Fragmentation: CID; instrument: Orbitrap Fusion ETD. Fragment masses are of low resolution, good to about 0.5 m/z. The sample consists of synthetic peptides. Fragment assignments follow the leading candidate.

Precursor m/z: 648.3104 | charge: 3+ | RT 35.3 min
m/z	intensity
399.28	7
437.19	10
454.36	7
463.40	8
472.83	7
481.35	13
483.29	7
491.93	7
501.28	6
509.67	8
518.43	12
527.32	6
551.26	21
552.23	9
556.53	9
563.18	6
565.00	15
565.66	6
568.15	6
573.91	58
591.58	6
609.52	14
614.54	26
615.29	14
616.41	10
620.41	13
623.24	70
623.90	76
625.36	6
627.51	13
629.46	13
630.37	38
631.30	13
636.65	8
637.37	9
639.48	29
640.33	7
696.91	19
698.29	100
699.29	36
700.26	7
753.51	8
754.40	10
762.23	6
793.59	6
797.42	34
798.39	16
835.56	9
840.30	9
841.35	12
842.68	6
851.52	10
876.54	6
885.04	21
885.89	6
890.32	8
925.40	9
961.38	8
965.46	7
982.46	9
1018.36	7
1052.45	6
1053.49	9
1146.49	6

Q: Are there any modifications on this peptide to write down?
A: No modification to report.

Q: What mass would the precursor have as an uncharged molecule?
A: The value is 1941.909 Da, the product of (m/z − 1.00728) and 3.

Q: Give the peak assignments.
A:
437.19,y3+ +YVR
551.26,y4+ +N
698.29,y5+ +F
797.42,y6+ +V
399.28,y6++
925.40,y7+ +Q
463.40,y7++
982.46,y8+ +G
491.93,y8++
1053.49,y9+ +A
527.32,y9++
591.58,y10++ +Q
762.23,b6+
961.38,b8+ +QA
481.35,b8++
1018.36,b9+ +G
509.67,b9++
1146.49,b10+ +Q
573.91,b10++
623.24,b11++ +V
696.91,b12++ +F
835.56,b14++ +NY
885.04,b15++ +V
965.46,y8-NH3+
890.32,b7+ or y15++
552.23,y4+ isotope
699.29,y5+ isotope
798.39,y6+ isotope

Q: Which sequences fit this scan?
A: YFHNAEQAGQVFNYVR (prob. 99%)

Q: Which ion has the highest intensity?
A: The peak at m/z 698.29 is the ion y5+, which here means the last 5 residues (FNYVR), charge 1+.